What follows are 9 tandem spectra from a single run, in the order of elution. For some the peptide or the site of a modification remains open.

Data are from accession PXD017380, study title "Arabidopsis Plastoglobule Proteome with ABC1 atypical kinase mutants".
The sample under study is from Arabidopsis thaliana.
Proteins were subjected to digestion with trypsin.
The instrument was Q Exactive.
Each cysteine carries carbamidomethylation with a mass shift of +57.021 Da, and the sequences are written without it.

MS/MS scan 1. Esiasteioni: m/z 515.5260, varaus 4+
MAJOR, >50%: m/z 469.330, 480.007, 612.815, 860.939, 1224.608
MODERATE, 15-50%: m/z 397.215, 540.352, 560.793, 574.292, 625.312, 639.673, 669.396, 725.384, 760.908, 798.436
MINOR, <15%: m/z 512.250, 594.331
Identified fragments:
480.007 y(18)^4
540.352 y(5)
574.292 y(16)^3
612.815 y(11)^2
639.673 y(18)^3
669.396 y(6)
725.384 y(13)^2
760.908 y(14)^2
798.436 y(7)
860.939 y(16)^2
1224.608 y(11)
Best hit: AAPVAEAPKPAEEEEAPKPK, probability 0.90
Backbone bonds with an ion: 8 of 19

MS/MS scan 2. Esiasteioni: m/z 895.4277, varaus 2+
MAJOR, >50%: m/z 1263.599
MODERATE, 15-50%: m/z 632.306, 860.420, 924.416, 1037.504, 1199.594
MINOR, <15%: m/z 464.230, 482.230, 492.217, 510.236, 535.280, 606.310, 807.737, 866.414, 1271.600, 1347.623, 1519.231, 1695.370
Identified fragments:
464.230 y(4)
510.236 b(7)-17
535.280 y(5)
606.310 y(6)
632.306 y(12)^2
860.420 y(9)-64
924.416 y(9)
1037.504 y(10)
1199.594 y(12)-64
1263.599 y(12)
Best hit: GLGAGGNPEIGM(ox)NAATESK, probability 0.90
Backbone bonds with an ion: 6 of 18

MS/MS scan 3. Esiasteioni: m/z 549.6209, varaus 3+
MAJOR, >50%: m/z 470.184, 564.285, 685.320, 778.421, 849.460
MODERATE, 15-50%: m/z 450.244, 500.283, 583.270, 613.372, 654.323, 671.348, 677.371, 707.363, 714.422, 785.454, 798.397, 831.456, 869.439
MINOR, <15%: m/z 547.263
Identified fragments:
450.244 y(4)
500.283 y(5)-64
547.263 y(5)-17
564.285 y(5)
613.372 y(6)-64
677.371 y(6)
685.320 b(6)
707.363 y(13)-18^2
714.422 y(7)-64
778.421 y(7)
785.454 y(8)-64
798.397 b(7)
831.456 y(8)-18
849.460 y(8)
869.439 b(8)
Best hit: SKPENELATLNGVM(ox)K, probability 0.90
Backbone bonds with an ion: 6 of 14

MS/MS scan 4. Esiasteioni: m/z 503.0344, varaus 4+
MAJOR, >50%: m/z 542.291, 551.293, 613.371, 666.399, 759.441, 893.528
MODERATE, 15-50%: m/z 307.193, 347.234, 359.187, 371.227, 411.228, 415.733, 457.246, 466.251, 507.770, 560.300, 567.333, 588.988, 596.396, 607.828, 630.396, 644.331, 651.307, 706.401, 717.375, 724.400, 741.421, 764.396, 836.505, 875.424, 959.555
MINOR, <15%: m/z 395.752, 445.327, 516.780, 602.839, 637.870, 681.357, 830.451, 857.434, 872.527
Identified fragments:
359.187 b(6)-18^2
415.733 b(7)-18^2
466.251 b(8)-18^2
516.780 b(9)-18^2
560.300 b(10)-18^2
613.371 y(6)-17
630.396 y(6)
637.870 y(12)^2
681.357 b(12)-18^2
706.401 y(13)^2
717.375 b(6)-18
741.421 y(7)-18
759.441 y(7)
830.451 b(7)-18
872.527 y(8)
959.555 y(9)
Best hit: QVQEIHLTTSLEQGGIKK, probability 0.90
Backbone bonds with an ion: 6 of 17

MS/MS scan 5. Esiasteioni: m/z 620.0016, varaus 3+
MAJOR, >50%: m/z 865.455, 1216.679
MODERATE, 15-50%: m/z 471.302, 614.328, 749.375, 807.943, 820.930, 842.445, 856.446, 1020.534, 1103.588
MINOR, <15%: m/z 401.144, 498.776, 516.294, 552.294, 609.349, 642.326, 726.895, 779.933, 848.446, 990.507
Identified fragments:
401.144 int. DGNN
614.328 p-17^3
642.326 b(6)
807.943 y(14)^2
820.930 b(14)^2
856.446 b(15)^2
865.455 y(15)^2
990.507 y(8)
1103.588 y(9)
1216.679 y(10)
Best hit: KDGNNILLFRPEENAK, probability 0.90
Backbone bonds with an ion: 7 of 15

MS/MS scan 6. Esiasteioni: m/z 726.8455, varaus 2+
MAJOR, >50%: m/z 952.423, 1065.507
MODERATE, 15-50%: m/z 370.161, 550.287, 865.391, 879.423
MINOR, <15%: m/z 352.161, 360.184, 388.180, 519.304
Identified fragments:
388.180 b(5)
865.391 y(7)
952.423 y(8)
1065.507 y(9)
Best hit: GGSSVISGCEWSVK, probability 0.60

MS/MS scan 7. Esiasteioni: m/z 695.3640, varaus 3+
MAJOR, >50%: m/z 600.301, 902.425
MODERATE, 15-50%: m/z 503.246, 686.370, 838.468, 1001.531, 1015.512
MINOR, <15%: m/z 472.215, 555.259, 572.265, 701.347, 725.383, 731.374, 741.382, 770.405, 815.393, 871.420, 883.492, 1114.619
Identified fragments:
503.246 y(5)
600.301 y(6)
701.347 y(7)
770.405 b(7)
815.393 y(8)
883.492 b(8)
902.425 y(9)
1015.512 y(10)
Best hit: VVSQDLQLWLSNTPPSDGK, probability 0.90
Backbone bonds with an ion: 8 of 18

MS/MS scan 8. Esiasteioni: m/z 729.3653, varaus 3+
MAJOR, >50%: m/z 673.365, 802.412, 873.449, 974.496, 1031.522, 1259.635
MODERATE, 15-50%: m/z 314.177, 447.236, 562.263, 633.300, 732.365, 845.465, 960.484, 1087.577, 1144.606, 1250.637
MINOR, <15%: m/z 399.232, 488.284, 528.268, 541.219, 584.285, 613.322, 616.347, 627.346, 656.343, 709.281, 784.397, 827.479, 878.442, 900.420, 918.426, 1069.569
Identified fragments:
399.232 y(3)-18
488.284 y(4)
616.347 y(5)
656.343 y(6)-17
673.365 y(6)
784.397 y(7)-18
802.412 y(7)
873.449 y(8)
918.426 b(9)-18
974.496 y(9)
1069.569 y(10)-18
1087.577 y(10)
1250.637 y(11)
Best hit: SATISVDDFYLTAEGQAELR, probability 0.90
Backbone bonds with an ion: 8 of 19

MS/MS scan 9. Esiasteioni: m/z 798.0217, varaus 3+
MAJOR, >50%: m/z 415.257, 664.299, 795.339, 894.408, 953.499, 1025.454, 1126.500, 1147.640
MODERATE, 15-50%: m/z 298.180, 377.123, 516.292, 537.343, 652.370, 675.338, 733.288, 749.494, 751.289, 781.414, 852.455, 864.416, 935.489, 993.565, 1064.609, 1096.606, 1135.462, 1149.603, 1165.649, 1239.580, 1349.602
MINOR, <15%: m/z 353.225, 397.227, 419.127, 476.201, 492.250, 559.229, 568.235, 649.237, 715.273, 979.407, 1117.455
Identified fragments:
419.127 int. MGDD
492.250 y(4)
664.299 y(6)
733.288 b(7)-18
751.289 b(7)
795.339 y(7)
894.408 y(8)
979.407 b(9)
1025.454 y(9)
1126.500 y(10)
1135.462 b(11)-18
1239.580 y(11)
1349.602 b(13)-18
Best hit: CSDVSTTIDSSLTMVMGDDMVK, probability 0.90
Backbone bonds with an ion: 9 of 21